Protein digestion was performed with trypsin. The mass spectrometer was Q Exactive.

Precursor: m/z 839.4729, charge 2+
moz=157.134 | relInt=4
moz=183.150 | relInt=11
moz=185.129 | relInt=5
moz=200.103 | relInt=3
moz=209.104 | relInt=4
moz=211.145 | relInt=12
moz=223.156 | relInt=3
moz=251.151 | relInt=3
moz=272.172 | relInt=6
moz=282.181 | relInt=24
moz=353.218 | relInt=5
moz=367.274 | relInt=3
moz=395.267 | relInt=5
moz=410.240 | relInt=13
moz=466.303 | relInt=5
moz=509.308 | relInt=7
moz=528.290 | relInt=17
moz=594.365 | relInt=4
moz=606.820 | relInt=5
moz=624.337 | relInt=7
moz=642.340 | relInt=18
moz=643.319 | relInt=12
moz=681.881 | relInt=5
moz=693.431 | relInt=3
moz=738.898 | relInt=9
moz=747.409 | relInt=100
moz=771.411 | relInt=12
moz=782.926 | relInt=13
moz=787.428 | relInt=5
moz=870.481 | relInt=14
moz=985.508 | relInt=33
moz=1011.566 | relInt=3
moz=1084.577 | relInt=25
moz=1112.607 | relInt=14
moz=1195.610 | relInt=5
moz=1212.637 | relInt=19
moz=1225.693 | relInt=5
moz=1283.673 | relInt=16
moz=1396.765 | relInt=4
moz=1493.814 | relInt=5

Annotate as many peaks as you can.
y(2) at 272.172 | y(5) at 528.290 | y(6) at 643.319 | y(7) at 771.411 | y(8) at 870.481 | y(9) at 985.508 | y(10) at 1084.577 | y(11) at 1212.637 | y(11)²⁺ at 606.820 | y(12) at 1283.673 | y(12)²⁺ at 642.340 | y(13) at 1396.765 | y(14) at 1493.814 | y(14)²⁺ at 747.409 | y(15)²⁺ at 782.926 | b(2) at 185.129 | b(3) at 282.181 | b(4) at 395.267 | b(5) at 466.303 | b(6) at 594.365 | b(7) at 693.431 | y(11)-NH3 at 1195.610 | y(14)-NH3²⁺ at 738.898 | b(10)-H2O²⁺ at 509.308 | a(2) at 157.134 | a(4) at 367.274 | int(PL-CO) at 183.150 | int(AQ) at 200.103 | int(PL) at 211.145 | int(APLA) at 353.218 | int(PLAQ) at 410.240 | int(PLAQVD) at 624.337

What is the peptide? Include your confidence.
- IAPLAQVDVKDANAPR | 99%

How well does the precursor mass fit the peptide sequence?
The calculated m/z is 839.4678, so the error is +6.1 ppm.

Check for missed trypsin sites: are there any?
Missed after K10; count 1.